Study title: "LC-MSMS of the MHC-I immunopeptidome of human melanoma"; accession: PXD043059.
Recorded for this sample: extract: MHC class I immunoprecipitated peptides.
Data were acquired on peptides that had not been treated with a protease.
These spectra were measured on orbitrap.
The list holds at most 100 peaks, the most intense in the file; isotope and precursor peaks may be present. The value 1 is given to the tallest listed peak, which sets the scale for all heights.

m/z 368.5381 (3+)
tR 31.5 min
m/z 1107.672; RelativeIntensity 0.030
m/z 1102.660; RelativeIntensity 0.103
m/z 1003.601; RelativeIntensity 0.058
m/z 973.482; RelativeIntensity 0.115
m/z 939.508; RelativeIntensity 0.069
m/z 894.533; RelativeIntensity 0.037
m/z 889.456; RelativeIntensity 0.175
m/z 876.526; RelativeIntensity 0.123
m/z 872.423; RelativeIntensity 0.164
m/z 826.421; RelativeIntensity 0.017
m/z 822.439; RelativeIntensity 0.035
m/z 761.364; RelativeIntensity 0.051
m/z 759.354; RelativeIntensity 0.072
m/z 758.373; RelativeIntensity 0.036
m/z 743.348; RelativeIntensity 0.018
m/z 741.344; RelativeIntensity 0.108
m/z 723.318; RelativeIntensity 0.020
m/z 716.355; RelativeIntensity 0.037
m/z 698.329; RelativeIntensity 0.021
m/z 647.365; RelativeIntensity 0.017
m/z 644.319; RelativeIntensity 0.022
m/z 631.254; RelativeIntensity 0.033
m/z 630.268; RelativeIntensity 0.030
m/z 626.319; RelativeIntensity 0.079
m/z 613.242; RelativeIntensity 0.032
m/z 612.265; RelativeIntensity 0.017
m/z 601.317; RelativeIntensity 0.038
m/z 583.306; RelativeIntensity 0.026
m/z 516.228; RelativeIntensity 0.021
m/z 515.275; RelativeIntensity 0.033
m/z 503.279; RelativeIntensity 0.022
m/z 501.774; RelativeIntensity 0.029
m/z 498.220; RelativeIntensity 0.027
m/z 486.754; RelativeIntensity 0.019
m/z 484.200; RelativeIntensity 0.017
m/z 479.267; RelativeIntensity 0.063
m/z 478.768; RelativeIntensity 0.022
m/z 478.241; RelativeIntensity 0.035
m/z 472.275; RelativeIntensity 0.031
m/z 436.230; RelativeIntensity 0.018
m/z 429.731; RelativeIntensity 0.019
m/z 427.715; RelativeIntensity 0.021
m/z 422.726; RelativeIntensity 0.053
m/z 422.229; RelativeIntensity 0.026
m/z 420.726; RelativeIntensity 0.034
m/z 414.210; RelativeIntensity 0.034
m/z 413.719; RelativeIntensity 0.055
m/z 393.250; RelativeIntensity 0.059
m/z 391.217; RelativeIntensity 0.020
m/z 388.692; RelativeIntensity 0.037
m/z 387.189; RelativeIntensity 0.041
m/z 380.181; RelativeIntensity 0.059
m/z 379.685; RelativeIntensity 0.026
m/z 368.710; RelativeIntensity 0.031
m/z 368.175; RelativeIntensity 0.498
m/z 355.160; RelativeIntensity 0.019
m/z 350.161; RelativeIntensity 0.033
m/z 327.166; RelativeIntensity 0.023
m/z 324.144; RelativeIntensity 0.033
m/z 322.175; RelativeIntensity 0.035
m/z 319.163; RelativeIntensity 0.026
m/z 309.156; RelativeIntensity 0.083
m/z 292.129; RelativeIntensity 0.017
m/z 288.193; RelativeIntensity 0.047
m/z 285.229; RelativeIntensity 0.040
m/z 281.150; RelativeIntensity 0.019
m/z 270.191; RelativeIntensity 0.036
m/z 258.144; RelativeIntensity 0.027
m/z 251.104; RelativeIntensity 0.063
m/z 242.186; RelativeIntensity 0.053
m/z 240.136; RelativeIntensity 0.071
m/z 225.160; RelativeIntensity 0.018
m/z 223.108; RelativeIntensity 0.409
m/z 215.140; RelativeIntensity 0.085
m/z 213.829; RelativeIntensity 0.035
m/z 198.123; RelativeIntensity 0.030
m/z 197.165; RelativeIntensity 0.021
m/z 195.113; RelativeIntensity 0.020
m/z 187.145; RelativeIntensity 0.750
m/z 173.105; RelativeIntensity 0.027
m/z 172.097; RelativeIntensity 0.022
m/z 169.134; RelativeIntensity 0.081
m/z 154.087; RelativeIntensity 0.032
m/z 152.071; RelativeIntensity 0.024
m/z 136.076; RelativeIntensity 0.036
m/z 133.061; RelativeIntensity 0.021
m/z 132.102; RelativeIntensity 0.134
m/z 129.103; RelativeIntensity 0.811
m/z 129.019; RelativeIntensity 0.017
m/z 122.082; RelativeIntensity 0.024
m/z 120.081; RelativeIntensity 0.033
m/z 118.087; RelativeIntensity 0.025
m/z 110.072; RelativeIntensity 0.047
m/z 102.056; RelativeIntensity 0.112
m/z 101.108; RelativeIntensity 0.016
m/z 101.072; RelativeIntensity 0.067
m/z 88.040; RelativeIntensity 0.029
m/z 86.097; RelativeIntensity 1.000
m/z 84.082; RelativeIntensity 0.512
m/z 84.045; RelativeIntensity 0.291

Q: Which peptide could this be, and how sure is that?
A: TLKEEKENL
Conf.: 0.99

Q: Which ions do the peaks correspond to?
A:
L/I immonium	86.097
a2	187.145
K-NH3 immonium	84.082
E-H2O immonium	84.045
y7	889.456
y7-NH3	872.423
y1	132.102
E immonium	102.056
b2	215.140
y6	761.364
int(KEE)	387.189
b5	601.317
b8-NH3 2+	478.241
b7-H2O 2+	420.726
b4	472.275
y8 2+	501.774
b5-H2O	583.306
y4	503.279
int(EEKE)	516.228
b8 2+	486.754
b7 2+	429.731
y6-H2O	743.348
y7-H2O 2+	436.230
K immonium	101.108

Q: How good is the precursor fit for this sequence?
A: From the calculated m/z, 368.5363, an error of +4.9 ppm follows.

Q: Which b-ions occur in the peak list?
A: b2, b4, b5, b7 and b8.

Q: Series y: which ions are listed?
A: y1, y4, y6, y7 and y8.

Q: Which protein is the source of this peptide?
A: Angiopoietin-1 (ANGPT1, Q15389), residues 211 to 219.